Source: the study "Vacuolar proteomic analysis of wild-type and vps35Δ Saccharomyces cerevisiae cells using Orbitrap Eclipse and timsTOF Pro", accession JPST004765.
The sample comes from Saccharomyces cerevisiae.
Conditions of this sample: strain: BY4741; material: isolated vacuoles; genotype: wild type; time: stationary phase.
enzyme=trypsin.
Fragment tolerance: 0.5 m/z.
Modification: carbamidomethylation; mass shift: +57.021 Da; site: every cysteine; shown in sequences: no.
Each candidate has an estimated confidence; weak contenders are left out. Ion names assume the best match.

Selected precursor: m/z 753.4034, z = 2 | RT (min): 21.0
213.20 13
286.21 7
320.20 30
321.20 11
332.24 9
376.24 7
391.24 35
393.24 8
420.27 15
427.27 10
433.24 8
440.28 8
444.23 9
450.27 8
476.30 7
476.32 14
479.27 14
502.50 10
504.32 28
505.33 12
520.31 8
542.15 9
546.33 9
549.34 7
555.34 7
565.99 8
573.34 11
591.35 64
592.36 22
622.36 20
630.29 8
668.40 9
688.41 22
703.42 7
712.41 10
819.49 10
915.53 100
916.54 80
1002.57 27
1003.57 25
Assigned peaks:
m/z 450.27: y4
m/z 622.36: y6
m/z 915.53: y9
m/z 1002.57: y10
m/z 320.20: b3
m/z 391.24: b4
m/z 504.32: b5
m/z 591.35: b6
m/z 688.41: b7
m/z 286.21: y3-NH3
m/z 433.24: y4-NH3
m/z 703.42: y7-H2O
m/z 549.34: y11-H2O 2+
m/z 573.34: b6-H2O
m/z 476.32: a5
m/z 505.33: b5 isotope
m/z 592.36: b6 isotope
Match: TAFALSPPVDGFVGK - almost certain, 99%
Modified residues: none | Mass error: -0.2 ppm | Matched intensity: 58% | Bonds covered: 7 of 14 | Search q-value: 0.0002 | Protein's organism: Saccharomyces cerevisiae | Specificity: one end was not made by the enzyme | Residues the ladder does not order: T1-F3, P8-V9, D10-G11, F12-K15